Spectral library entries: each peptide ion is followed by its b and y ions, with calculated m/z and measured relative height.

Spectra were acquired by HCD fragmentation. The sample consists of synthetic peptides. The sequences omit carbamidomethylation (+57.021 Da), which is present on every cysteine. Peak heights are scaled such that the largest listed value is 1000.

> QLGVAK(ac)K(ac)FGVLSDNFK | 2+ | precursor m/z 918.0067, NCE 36
147.113 ... 240 <y1> / 242.150 ... 900 <b2> /
294.181 ... 400 <y2> / 299.171 ... 720 <b3> /
398.240 ... 270 <b4> / 408.224 ... 550 <y3> /
469.277 ... 200 <b5> / 523.251 ... 370 <y4> /
610.283 ... 1000 <y5> / 639.382 ... 40 <b6> /
723.367 ... 830 <y6> / 822.436 ... 180 <y7> /
879.457 ... 750 <y8> / 1026.526 ... 900 <y9> /
1196.631 ... 570 <y10> / 1366.737 ... 230 <y11> /
1437.774 ... 230 <y12>

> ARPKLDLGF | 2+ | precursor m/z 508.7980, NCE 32
166.086 ... 610 <y1> / 223.108 ... 470 <y2> /
228.146 ... 340 <b2> / 283.692 ... 30 <b5^2> /
336.192 ... 100 <y3> / 341.206 ... 460 <b6^2> /
397.748 ... 360 <b7^2> / 426.259 ... 170 <b8^2> /
453.293 ... 160 <b4> / 564.303 ... 20 <y5> /
566.377 ... 280 <b5> / 681.404 ... 1000 <b6> /
692.398 ... 30 <y6> / 789.451 ... 180 <y7> /
794.488 ... 290 <b7> / 851.510 ... 290 <b8>

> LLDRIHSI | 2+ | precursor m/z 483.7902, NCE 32
110.071 ... 690 <imm. H> / 132.102 ... 40 <y1> /
219.134 ... 120 <y2> / 356.193 ... 110 <y3> /
374.727 ... 350 <b6^2> / 418.243 ... 270 <b7^2> /
427.248 ... 140 <y7^2> / 469.277 ... 60 <y4> /
498.303 ... 1000 <b4> / 611.388 ... 840 <b5> /
748.446 ... 110 <b6> / 853.489 ... 20 <y7>

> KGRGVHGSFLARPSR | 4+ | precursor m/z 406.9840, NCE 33
175.119 ... 126 <y1> / 180.106 ... 23 <y3^2> /
262.151 ... 11 <y2> / 293.675 ... 23 <y5^2> /
318.190 ... 172 <b6^2> / 342.225 ... 23 <b3> /
346.701 ... 23 <b7^2> / 347.198 ... 11 <b10^3> /
350.217 ... 46 <y6^2> / 359.204 ... 184 <y3> /
376.540 ... 287 <y10^3> / 390.217 ... 34 <b8^2> /
423.751 ... 103 <y7^2> / 428.570 ... 11 <y12^3> /
463.751 ... 46 <b9^2> / 467.267 ... 184 <y8^2> /
495.778 ... 1000 <y9^2> / 499.611 ... 494 <y14^3> /
520.293 ... 23 <b10^2> / 555.812 ... 23 <b11^2> /
564.307 ... 80 <y10^2> / 642.352 ... 23 <y12^2> /
682.389 ... 34 <b13^2>

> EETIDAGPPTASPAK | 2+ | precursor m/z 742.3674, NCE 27
147.113 ... 30 <y1> / 218.150 ... 10 <y2> /
259.092 ... 150 <b2> / 315.203 ... 180 <y3> /
360.140 ... 220 <b3> / 384.716 ... 40 <y8^2> /
402.235 ... 120 <y4> / 473.224 ... 10 <b4> /
473.272 ... 30 <y5> / 562.801 ... 20 <y12^2> /
574.320 ... 10 <y6> / 588.251 ... 50 <b5> /
613.325 ... 30 <y13^2> / 659.288 ... 40 <b6> /
671.372 ... 60 <y7> / 716.310 ... 40 <b7> /
768.425 ... 730 <y8> / 825.446 ... 930 <y9> /
896.484 ... 470 <y10> / 1011.511 ... 1000 <y11> /
1124.595 ... 200 <y12> / 1169.532 ... 20 <b12> /
1225.642 ... 150 <y13>

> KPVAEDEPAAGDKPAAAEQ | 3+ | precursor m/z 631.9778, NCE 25
147.076 ... 650 <y1> / 226.155 ... 20 <b2> /
276.119 ... 110 <y2> / 325.223 ... 20 <b3> /
347.156 ... 50 <y3> / 385.190 ... 30 <b7^2> /
396.261 ... 10 <b4> / 433.716 ... 160 <b8^2> /
469.235 ... 90 <b9^2> / 479.235 ... 20 <y10^2> /
504.753 ... 120 <b10^2> / 525.303 ... 20 <b5> /
533.264 ... 30 <b11^2> / 563.280 ... 90 <y12^2> /
586.283 ... 40 <y6> / 590.778 ... 20 <b12^2> /
640.330 ... 40 <b6> / 654.825 ... 10 <b13^2> /
703.352 ... 10 <b14^2> / 714.378 ... 20 <y7> /
738.870 ... 40 <b15^2> / 769.373 ... 300 <b7> /
774.389 ... 170 <b16^2> / 809.907 ... 540 <b17^2> /
829.405 ... 40 <y8> / 866.425 ... 30 <b8> /
874.429 ... 1000 <b18^2> / 883.416 ... 20 <y18^2> /
886.427 ... 180 <y9> / 937.463 ... 150 <b9> /
957.464 ... 110 <y10> / 1008.500 ... 80 <b10> /
1028.501 ... 30 <y11> / 1065.521 ... 20 <b11> /
1180.548 ... 40 <b12>

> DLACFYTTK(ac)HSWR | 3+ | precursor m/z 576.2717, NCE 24
175.119 ... 10 <y1> / 229.118 ... 230 <b2> /
300.155 ... 60 <b3> / 428.725 ... 20 <y6^2> /
448.230 ... 20 <y3> / 479.249 ... 50 <y7^2> /
560.780 ... 120 <y8^2> / 585.289 ... 20 <y4> /
634.315 ... 300 <y9^2> / 714.330 ... 500 <y10^2> /
749.848 ... 1000 <y11^2> / 755.395 ... 10 <y5> /
856.442 ... 20 <y6> / 957.490 ... 50 <y7> /
1120.553 ... 40 <y8>

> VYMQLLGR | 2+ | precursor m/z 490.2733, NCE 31
175.119 ... 40 <y1> / 232.140 ... 90 <y2> /
263.139 ... 250 <b2> / 345.224 ... 130 <y3> /
359.207 ... 20 <y6^2> / 394.180 ... 10 <b3> /
458.309 ... 260 <y4> / 586.367 ... 390 <y5> /
717.408 ... 1000 <y6> / 880.471 ... 340 <y7>

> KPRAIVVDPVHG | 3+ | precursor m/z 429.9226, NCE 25
205.113 ... 30 <y4^2> / 213.098 ... 560 <y2> /
262.627 ... 40 <y5^2> / 283.692 ... 90 <b5^2> /
312.167 ... 80 <y3> / 333.227 ... 320 <b6^2> /
361.695 ... 20 <y7^2> / 382.761 ... 180 <b7^2> /
409.219 ... 560 <y4> / 440.274 ... 340 <b8^2> /
488.801 ... 210 <b9^2> / 524.246 ... 390 <y5> /
531.806 ... 20 <y10^2> / 538.335 ... 160 <b10^2> /
566.377 ... 150 <b5> / 580.333 ... 1000 <y11^2> /
623.315 ... 370 <y6> / 665.446 ... 230 <b6> /
722.383 ... 80 <y7> / 764.514 ... 40 <b7> /
879.541 ... 70 <b8> / 976.594 ... 20 <b9>